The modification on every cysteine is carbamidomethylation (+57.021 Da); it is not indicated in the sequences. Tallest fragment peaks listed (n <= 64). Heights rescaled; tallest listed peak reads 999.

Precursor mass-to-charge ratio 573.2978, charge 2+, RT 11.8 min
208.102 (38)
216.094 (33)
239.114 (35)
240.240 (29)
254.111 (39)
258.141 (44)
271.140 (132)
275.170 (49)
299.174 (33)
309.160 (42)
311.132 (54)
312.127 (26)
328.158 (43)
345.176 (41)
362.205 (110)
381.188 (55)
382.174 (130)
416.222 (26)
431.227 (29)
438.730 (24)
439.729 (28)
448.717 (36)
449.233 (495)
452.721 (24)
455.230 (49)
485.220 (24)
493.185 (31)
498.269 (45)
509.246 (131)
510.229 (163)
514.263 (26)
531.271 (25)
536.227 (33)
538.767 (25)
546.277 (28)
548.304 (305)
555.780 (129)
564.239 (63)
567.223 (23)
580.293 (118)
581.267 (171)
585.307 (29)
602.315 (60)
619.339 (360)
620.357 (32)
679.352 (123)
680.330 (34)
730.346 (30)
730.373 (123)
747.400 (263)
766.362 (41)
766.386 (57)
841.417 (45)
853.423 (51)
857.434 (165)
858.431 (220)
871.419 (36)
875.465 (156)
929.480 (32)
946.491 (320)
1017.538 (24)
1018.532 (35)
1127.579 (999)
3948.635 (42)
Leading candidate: QAAQQAVSSQK
Match probability: 99%
Elemental formula: C46H80N16O18
Calculated monoisotopic mass: 1144.5836 Da
Precursor mass error: -2.3 ppm
From protein: Outer membrane protein (CCNA_01956, A0A0H3C8M2)
Species: Caulobacter vibrioides
Observed mass: 1144.581 Da
Order not fixed by the main ion series: Q10-K11
Peaks accounted for: y4 at 449.233, y6 at 619.339, y9 at 946.491, y5 at 548.304, y7 at 747.400, y8-NH3 at 858.431, b6-NH3 at 581.267, y8-H2O at 857.434, b5-NH3 at 510.229, y8 at 875.465, b3 at 271.140, b5-H2O at 509.246, b4-NH3 at 382.174, y7-NH3 at 730.373, b7-H2O at 679.352, b6-H2O at 580.293, y3 at 362.205, y6-NH3 at 602.315, b8-H2O at 766.386, b4-H2O at 381.188, b9-H2O at 853.423, y2 at 275.170, y2-NH3 at 258.141, y3-NH3 at 345.176, b3-NH3 at 254.111, b9 at 871.419, b7-NH3 at 680.330, y9-NH3 at 929.480, y4-H2O at 431.227, y5-NH3 at 531.271, y10 at 1017.538

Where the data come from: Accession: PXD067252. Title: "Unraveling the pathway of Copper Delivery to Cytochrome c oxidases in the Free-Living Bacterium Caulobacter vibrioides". Sample species: Caulobacter vibrioides NA1000. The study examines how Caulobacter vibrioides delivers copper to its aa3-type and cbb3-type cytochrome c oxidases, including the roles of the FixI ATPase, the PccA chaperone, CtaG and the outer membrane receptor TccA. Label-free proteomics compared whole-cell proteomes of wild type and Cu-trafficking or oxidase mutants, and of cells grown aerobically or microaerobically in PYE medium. Sample conditions: strain: NA1000; material: whole cells. Digested with trypsin. The mass spectrometer was timsTOF Pro.